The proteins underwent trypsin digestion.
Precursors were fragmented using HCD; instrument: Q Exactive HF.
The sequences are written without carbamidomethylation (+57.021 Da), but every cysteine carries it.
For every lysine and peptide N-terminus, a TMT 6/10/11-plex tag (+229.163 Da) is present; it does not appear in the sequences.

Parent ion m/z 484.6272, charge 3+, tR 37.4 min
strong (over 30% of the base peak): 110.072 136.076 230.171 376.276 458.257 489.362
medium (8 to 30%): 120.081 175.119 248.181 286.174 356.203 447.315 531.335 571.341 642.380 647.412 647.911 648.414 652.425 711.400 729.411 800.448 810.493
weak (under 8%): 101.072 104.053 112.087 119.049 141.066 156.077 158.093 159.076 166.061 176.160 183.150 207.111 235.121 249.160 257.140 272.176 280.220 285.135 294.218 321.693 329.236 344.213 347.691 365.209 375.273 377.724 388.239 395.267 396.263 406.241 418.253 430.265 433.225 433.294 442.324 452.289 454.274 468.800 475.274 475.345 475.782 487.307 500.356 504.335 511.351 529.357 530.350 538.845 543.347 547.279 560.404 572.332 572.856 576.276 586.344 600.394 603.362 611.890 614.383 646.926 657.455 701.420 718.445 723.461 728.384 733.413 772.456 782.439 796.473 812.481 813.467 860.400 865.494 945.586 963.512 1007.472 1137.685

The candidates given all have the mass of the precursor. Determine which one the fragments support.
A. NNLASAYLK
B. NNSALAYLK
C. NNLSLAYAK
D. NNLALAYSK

Answer: A
Ion types: b and y; matched: 12 for A, 9 for B, 5 for C and 6 for D.

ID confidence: 99%
Interpreted peaks: 136.076 -> Imm-Y, 141.066 -> internal AS-H2O, 159.076 -> internal AS, 230.171 -> tag ion, 344.213 -> b1+, 376.276 -> y1+, 430.265 -> a2+, 458.257 -> b2+, 489.362 -> y2+, 543.347 -> a3+, 571.341 -> b3+, 614.383 -> a4+, 642.380 -> b4+, 652.425 -> y3+, 701.420 -> a5+, 711.400 -> b5-H2O+, 723.461 -> y4+, 729.411 -> b5+, 772.456 -> a6+, 782.439 -> b6-H2O+, 800.448 -> b6+, 810.493 -> y5+, 963.512 -> b7+